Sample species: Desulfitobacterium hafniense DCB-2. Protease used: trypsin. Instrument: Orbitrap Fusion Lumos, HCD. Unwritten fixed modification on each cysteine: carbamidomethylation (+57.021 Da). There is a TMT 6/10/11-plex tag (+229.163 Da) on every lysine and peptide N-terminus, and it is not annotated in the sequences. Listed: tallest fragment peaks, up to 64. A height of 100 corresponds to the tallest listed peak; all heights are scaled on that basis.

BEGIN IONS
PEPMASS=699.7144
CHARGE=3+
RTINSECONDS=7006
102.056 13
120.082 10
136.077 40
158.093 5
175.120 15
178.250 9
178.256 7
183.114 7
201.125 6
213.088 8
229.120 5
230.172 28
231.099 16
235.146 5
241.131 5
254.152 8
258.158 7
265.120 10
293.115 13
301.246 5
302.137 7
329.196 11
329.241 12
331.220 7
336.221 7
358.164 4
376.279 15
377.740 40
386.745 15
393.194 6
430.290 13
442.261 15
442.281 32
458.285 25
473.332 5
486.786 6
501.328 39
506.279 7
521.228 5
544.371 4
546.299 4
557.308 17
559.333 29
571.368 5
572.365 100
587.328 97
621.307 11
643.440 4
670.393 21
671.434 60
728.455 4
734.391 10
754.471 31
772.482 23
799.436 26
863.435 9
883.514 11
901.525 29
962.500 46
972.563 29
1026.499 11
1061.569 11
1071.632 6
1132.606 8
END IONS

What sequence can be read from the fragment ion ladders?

A neutral mass of 2096.121 Da follows from the precursor at m/z 699.7144 with charge 3+.

Take water plus a proton (19.018) as the start and read the y series from the C-terminus:
y1 175.120: +156.102 = R
y3 393.194: +218.074 = maybe A + M(+15.99), or M + S; order not shown
y4 506.279: +113.085 = L/I
y5 621.307: +115.028 = D
y6 734.391: +113.084 = L/I
y7 863.435: +129.044 = E
y8 1026.499: +163.064 = Y
MH+ - last y ion: 1070.63 = a gap, not read here

b ladder, read from the N-terminal end, beginning with a proton (1.007):
b1 331.220: +330.213 = T with the terminal +229.16
b2 430.290: +99.070 = V
b3 501.328: +71.038 = A
b4 572.365: +71.037 = A
b5 671.434: +99.069 = V
b6 772.482: +101.048 = T
b7 901.525: +129.043 = E
b8 972.563: +71.038 = A
b9 1071.632: +99.069 = V

The steps fix TVAAVTEAVYELDL[218.074]R, where a mass stands for residues that they leave open. Any L could be I.

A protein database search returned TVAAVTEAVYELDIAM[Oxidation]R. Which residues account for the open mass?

218.074 = AM[Oxidation] (calculated 218.073)
Whole peptide: calculated 2096.103 Da, measured 2096.121.

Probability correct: 0.99
Peak labels:
572.365 b4
671.434 b5
962.500 y8-64
136.077 imm. Y
501.328 b3
442.281 y4-64
754.471 b6-18
901.525 b7
972.563 b8
230.172 intact tag
799.436 y7-64
772.482 b6
670.393 y6-64
557.308 y5-64
231.099 TE internal
175.120 y1
430.290 b2
102.056 imm. E
293.115 YE internal
621.307 y5
1061.569 y9-64
1026.499 y8
883.514 b7-18
329.196 y3-64
265.120 YE-28 internal
734.391 y6
863.435 y7
1132.606 y10-64
213.088 TE-18 internal
331.220 b1
506.279 y4
258.158 y2-64
302.137 TEA internal
183.114 VT-18 internal
1071.632 b9
393.194 y3
201.125 VT internal
521.228 YELD internal
473.332 a3
229.120 LD internal
158.093 y1-17
643.440 a5
544.371 a4
358.164 ELD internal